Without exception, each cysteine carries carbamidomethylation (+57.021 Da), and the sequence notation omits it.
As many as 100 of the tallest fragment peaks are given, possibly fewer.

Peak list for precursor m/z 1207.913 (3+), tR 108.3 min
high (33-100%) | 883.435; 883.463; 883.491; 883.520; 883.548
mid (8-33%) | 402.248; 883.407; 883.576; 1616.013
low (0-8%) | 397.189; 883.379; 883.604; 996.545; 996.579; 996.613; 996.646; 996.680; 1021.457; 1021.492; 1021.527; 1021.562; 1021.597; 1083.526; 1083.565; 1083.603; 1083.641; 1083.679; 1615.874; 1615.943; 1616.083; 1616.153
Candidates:
* APDLPSPFNSQQGAQFEDTTEFMSLPVGLDNLR (prob. 60%)
Measured neutral mass: 3620.717 Da
Fragment ions: 402.248 [y3], 883.491 [y8], 996.579 [y9], 1083.603 [y10]

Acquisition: The sample under study is from Sordaria macrospora. The enzyme used for digestion was trypsin.